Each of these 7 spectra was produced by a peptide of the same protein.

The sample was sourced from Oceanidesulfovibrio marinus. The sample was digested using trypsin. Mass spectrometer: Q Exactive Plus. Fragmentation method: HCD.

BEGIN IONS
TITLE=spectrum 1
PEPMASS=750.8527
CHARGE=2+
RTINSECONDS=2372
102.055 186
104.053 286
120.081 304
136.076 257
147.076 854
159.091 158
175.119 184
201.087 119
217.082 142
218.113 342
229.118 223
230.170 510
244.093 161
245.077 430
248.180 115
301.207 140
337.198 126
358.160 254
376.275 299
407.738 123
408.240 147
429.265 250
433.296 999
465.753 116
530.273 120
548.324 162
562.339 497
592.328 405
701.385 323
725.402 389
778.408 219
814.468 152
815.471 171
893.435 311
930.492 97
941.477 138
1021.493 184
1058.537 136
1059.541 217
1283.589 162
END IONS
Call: (tmt)-AQYWDQFDAQ [0.99]
Fragment annotation:
y1+ 147.076
whole tag 230.170
b3+ 592.328
y2+ 218.113
b5+ 893.435
Imm-F 120.081
Imm-Y 136.076
b2+ 429.265
b4+ 778.408
b6+ 1021.493
b8+ 1283.589
Imm-W 159.091
b1+ 301.207
y2-NH3+ 201.087

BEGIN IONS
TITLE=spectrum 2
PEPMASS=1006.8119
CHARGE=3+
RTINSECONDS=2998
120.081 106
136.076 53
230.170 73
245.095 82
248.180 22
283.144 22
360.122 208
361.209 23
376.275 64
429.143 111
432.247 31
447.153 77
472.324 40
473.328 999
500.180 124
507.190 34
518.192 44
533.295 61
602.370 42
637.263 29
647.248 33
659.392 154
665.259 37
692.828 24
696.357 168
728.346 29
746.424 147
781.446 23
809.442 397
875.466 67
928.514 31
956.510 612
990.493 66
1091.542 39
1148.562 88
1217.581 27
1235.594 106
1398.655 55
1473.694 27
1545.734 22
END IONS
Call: (tmt)-MATYIFPM(ox)DSAFYSGTDESGEPK(tmt) [0.98]
Fragment annotation:
y2+ 473.328
b6+ 956.510
b5+ 809.442
internal PM(ox)D 360.122
b4+ 696.357
y4+ 659.392
y5+ 746.424
Imm-F 120.081
y10+ 1235.594
y9+ 1148.562
internal PM(ox) 245.095
internal PM(ox)DS 447.153
whole tag 230.170
y6+ 875.466
y7+ 990.493
y1+ 376.275
b3+ 533.295
y11+ 1398.655
Imm-Y 136.076
internal PM(ox)DSA 518.192
y3+ 602.370
y8+ 1091.542
internal PM(ox)DSAF 665.259
internal FPM(ox)D 507.190
a6+ 928.514
b2+ 432.247
y10-H2O+ 1217.581
b11+ 1473.694
b1+ 361.209
a5+ 781.446
y12+ 1545.734

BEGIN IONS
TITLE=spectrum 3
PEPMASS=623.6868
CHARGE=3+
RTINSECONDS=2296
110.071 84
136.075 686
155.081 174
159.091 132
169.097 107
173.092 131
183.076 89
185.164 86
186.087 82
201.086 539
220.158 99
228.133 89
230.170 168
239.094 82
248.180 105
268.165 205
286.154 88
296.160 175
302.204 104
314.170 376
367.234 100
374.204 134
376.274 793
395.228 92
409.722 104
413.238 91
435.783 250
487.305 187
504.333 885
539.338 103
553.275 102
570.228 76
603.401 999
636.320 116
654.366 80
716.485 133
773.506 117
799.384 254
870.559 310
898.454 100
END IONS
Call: EAIVWATNNPGIVQK(tmt) [0.99]
Fragment annotation:
y3+ 603.401
y2+ 504.333
y1+ 376.274
b2+ 201.086
b3+ 314.170
y6+ 870.559
y6++ 435.783
internal PGI 268.165
y2-NH3+ 487.305
b3-H2O+ 296.160
internal PG 155.081
whole tag 230.170
y4+ 716.485
Imm-W 159.091
a2+ 173.092
y5+ 773.506
y3++ 302.204
internal PGIV 367.234
b4-H2O+ 395.228
b4+ 413.238
b2-H2O+ 183.076
internal VQ 228.133
internal VW 286.154

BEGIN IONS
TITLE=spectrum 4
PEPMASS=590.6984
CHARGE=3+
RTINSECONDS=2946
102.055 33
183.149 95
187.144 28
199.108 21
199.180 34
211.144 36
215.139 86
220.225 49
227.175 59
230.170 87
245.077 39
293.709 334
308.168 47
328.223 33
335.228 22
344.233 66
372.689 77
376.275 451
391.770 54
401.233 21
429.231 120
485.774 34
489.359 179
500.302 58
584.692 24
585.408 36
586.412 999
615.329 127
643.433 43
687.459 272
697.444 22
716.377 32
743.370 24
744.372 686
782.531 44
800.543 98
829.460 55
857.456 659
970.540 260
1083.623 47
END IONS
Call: (tmt)-GNVDEIILTPIK(tmt) [0.99]
Fragment annotation:
y3+ 586.412
b5+ 744.372
b6+ 857.456
y1+ 376.275
y3++ 293.709
y4+ 687.459
b7+ 970.540
y2+ 489.359
b4+ 615.329
y5+ 800.543
internal PI-CO 183.149
whole tag 230.170
internal LT 215.139
y4++ 344.233
internal II 227.175
b3+ 500.302
a6+ 829.460
y5-H2O++ 391.770
b8+ 1083.623
y5-H2O+ 782.531
internal DE 245.077
internal PI 211.144
internal II-CO 199.180
internal ILT 328.223
Imm-E 102.055
a5+ 716.377
internal LT-CO 187.144
precursor-H2O+++ 584.692
y4-H2O++ 335.228
internal TP 199.108
b2+ 401.233

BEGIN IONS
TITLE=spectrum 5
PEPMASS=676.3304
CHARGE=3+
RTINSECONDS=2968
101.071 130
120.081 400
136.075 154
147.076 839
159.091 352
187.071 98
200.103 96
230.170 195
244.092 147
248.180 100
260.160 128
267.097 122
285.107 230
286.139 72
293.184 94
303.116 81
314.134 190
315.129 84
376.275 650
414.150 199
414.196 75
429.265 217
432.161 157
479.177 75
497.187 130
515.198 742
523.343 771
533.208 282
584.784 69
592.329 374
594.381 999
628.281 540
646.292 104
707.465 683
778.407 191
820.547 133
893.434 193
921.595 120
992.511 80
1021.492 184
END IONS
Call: (tmt)-AQYWDQFDAQVADIQ [0.99]
Fragment annotation:
y1+ 147.076
Imm-F 120.081
b3+ 592.329
Imm-W 159.091
b2+ 429.265
whole tag 230.170
b5+ 893.434
b4+ 778.407
b6+ 1021.492
Imm-Y 136.075
Imm-Q 101.071
y2+ 260.160
internal DAQ 315.129
internal DAQV 414.196
internal VAD 286.139

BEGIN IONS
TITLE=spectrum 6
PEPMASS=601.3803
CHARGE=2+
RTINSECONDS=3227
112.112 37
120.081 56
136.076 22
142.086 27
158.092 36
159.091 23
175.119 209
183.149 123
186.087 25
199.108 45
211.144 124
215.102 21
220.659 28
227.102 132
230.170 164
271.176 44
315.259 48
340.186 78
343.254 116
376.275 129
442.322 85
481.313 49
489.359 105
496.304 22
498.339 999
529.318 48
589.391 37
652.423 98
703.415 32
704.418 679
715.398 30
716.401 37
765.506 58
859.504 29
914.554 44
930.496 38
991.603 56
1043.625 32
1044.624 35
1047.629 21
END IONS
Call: (tmt)-LVFDPLIR [0.99]
Fragment annotation:
y4+ 498.339
b4+ 704.418
y1+ 175.119
whole tag 230.170
internal PL 211.144
internal PL-CO 183.149
b1+ 343.254
b2+ 442.322
Imm-F 120.081
y4-NH3+ 481.313
a1+ 315.259
b6+ 914.554
y2-NH3+ 271.176
b3+ 589.391
y1-NH3+ 158.092
y7+ 859.504

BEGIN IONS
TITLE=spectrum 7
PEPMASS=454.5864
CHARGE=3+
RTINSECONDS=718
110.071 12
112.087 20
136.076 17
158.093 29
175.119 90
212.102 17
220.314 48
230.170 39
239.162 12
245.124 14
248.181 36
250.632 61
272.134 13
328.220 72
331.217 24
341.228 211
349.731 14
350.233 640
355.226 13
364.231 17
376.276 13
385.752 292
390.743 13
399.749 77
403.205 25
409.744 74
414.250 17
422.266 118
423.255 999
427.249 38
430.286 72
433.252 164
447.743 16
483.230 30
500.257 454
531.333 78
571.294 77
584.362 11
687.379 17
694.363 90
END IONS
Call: (tmt)-TVTM(ox)IAPNNR [0.99]
Fragment annotation:
y4+ 500.257
precursor-CH4SO+++ 433.252
y1+ 175.119
b3+ 531.333
y5+ 571.294
b2+ 430.286
y4++ 250.632
whole tag 230.170
y4-NH3+ 483.230
y1-NH3+ 158.093
y3+ 403.205
b1+ 331.217
Imm-R-NH3 112.087
y2-NH3+ 272.134

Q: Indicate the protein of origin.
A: ABC transporter substrate-binding protein (DQK91_19555, A0A6P1ZEQ2).

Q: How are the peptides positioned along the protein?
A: LVFDPLIR (52-59), MATYIFPMDSAFYSGTDESGEPK (148-170), GNVDEIILTPIK (217-228), EAIVWATNNPGIVQK (292-306), TVTMIAPNNR (353-362), AQYWDQFDAQ (392-401), AQYWDQFDAQVADIQ (392-406).

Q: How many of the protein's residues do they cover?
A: 83/516 residues (16%).